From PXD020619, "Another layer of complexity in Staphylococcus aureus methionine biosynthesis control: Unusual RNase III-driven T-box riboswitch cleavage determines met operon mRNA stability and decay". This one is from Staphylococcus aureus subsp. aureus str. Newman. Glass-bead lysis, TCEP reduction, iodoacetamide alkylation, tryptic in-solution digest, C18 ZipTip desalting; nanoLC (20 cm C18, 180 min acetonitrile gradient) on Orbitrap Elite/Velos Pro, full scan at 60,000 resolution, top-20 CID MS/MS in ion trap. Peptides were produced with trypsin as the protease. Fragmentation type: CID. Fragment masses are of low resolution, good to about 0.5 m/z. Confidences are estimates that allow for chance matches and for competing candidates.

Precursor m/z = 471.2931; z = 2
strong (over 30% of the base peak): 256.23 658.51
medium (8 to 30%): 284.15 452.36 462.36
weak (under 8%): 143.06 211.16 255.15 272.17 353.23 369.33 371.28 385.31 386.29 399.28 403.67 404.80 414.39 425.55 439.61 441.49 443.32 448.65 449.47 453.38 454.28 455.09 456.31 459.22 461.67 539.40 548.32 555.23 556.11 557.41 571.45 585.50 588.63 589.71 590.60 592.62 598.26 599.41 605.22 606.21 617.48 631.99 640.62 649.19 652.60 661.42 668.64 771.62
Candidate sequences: {"(+57.02)-LISVSLPR": "70%"}
Neutral mass: 940.572 Da
Fragment annotation: 255.15 y2-NH3 | 256.23 a2 | 272.17 y2 | 284.15 b2 | 353.23 b3-H2O | 371.28 b3 | 385.31 y3 | 386.29 y3+i | 452.36 b4-H2O | 462.36 parent-H2O(2+) | 557.41 b5 | 571.45 y5 | 652.60 b6-H2O | 658.51 y6 | 771.62 y7